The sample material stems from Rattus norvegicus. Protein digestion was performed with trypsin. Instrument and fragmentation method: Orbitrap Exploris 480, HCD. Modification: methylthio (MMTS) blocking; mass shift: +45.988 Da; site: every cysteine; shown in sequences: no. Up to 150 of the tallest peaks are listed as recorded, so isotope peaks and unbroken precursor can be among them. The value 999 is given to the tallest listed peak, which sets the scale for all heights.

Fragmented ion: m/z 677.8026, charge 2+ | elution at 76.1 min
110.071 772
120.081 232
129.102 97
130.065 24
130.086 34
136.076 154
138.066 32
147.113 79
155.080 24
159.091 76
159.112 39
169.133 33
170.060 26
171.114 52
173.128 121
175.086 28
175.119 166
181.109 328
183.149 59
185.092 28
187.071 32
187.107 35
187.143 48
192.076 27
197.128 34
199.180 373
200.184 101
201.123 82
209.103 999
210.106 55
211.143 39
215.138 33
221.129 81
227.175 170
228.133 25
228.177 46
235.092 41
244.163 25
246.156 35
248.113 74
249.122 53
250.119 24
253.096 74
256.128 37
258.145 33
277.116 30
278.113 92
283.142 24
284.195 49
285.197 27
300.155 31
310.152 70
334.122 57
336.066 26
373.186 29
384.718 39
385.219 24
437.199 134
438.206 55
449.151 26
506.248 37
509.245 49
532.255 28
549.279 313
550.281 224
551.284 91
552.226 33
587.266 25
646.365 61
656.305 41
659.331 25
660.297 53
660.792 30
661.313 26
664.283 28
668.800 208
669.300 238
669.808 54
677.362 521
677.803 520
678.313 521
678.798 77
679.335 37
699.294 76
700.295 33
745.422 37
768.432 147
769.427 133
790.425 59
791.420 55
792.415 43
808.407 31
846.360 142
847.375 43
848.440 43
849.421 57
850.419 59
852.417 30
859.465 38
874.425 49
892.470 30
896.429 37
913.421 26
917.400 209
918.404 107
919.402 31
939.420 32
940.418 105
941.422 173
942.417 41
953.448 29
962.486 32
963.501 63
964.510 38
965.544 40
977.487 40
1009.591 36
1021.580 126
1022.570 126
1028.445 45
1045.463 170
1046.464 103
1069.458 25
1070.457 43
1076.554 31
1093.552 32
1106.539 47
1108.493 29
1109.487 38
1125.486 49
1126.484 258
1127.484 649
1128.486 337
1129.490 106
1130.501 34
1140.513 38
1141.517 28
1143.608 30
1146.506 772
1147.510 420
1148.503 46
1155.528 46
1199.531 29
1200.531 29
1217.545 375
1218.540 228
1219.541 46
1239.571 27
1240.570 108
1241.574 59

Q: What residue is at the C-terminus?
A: R, arginine.

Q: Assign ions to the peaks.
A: 110.071 Imm-H | 120.081 Imm-F | 175.119 y1 | 181.109 a2 | 209.103 b2 | 210.106 b2 M+1 | 310.152 b3 | 437.199 y3 | 438.206 y3 M+1 | 509.245 b5 | 552.226 y4 | 668.800 precursor-H2O 2+ | 669.300 precursor-H2O 2+ M+1 | 669.808 precursor-H2O 2+ M+2 | 677.803 precursor 2+ | 699.294 y5 | 700.295 y5 M+1 | 846.360 y6 | 917.400 y7 | 918.404 y7 M+1 | 919.402 y7 M+2 | 1045.463 y8 | 1046.464 y8 M+1 | 1146.506 y9 | 1147.510 y9 M+1 | 1199.531 y10-H2O | 1200.531 y10-H2O M+1 | 1217.545 y10 | 1218.540 y10 M+1 | 1219.541 y10 M+2

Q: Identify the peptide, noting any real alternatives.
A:
- HATQAFFDCLR	99%
Likely also present: ILGECLQPGGYR/2 at m/z 676.33, with 227.175 b2 | 284.195 b3 | 549.279 y5 | 790.425 y7 | 939.420 y8 | 1125.486 y10